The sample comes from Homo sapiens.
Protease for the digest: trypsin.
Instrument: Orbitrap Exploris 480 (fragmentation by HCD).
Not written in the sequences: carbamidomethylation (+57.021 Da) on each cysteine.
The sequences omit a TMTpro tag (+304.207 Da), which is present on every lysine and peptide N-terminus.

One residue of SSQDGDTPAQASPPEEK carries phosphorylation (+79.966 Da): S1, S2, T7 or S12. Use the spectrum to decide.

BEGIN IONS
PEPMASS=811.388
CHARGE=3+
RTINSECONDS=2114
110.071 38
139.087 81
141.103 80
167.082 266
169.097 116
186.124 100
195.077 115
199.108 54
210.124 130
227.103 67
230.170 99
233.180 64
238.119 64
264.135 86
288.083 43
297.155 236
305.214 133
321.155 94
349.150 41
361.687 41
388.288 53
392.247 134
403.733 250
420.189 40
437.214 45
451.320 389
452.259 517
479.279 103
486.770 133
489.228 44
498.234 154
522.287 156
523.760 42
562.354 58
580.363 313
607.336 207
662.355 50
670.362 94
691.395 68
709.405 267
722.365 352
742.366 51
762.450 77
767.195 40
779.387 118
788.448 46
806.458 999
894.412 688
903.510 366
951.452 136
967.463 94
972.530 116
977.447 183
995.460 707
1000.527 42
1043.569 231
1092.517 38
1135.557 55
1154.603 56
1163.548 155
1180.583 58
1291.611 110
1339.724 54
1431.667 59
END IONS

The site is S12, that is, SSQDGDTPAQAS(ph)PPEEK. Fits S12, not T7: b7 at 995.460, b9 at 1163.548 and b10 at 1291.611. Putting the modification on S12 matches b4 at 722.365, b6 at 894.412 and b7 at 995.460; putting it on S2 does not. b4 at 722.365, b6 at 894.412 and b7 at 995.460 can be matched with the modification on S12, but not with it on S1.

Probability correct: 0.99
Assignments: 141.10 internal-PA-CO, 169.10 internal-PA, 199.11 internal-TP, 227.10 internal-PE, 288.08 internal-DGD, 297.16 internal-PAQ, 305.21 whole tag, 392.25 b1, 403.73 y4²⁺, 451.32 y1, 452.26 y5²⁺, 479.28 b2, 486.77 y6-H3PO4²⁺, 522.29 y7-H3PO4²⁺, 562.35 y2-H2O, 580.36 y2, 607.34 b3, 670.36 y10-H3PO4²⁺, 691.40 y3-H2O, 709.41 y3, 722.37 b4, 779.39 b5, 788.45 y4-H2O, 806.46 y4, 894.41 b6, 903.51 y5, 967.46 a7, 972.53 y6-H3PO4, 977.45 y15²⁺, 995.46 b7, 1043.57 y7-H3PO4, 1092.52 b8, 1135.56 a9, 1163.55 b9, 1291.61 b10, 1339.72 y10-H3PO4, 1431.67 b12-H3PO4